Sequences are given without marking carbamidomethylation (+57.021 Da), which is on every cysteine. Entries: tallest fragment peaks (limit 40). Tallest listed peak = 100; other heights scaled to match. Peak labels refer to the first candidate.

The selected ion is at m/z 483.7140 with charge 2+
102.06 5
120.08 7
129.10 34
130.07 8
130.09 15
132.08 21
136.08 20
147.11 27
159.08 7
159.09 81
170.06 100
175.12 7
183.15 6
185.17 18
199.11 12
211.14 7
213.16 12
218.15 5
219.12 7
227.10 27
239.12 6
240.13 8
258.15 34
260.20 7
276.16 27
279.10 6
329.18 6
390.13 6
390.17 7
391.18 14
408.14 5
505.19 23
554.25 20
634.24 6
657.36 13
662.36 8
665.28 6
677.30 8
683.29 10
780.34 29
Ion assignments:
m/z 102.06: immonium E
m/z 129.10: y1-H2O
m/z 130.09: y1-NH3
m/z 136.08: immonium Y
m/z 147.11: y1
m/z 159.09: immonium W
m/z 199.11: internal-PE-CO
m/z 227.10: internal-PE
m/z 258.15: y2-H2O
m/z 276.16: y2
m/z 279.10: internal-YD
m/z 390.13: internal-EYD-H2O
m/z 390.17: internal-PEY
m/z 391.18: y3
m/z 408.14: internal-EYD
m/z 505.19: internal-PEYD
m/z 554.25: y4
m/z 634.24: internal-PEYDE
m/z 665.28: y5-H2O
m/z 683.29: y5
m/z 780.34: y6
First choice: WPEYDEK
Assignment confidence: very high
Close rivals: -
Chemical formula: C45H59N9O15; Monoisotopic mass: 965.4131 Da; Share of listed intensity explained: 61%; Bonds covered: 6 of 6; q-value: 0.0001; Protein match: Leucine--tRNA ligase (leuS, Q8RIQ3); Residues: 784-790; Order taken from the database: none

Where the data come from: The biological material was derived from Fusobacterium nucleatum subsp. nucleatum ATCC 23726. The protein sample was treated with trypsin for digestion. Precursors were fragmented using HCD; instrument: Orbitrap Fusion.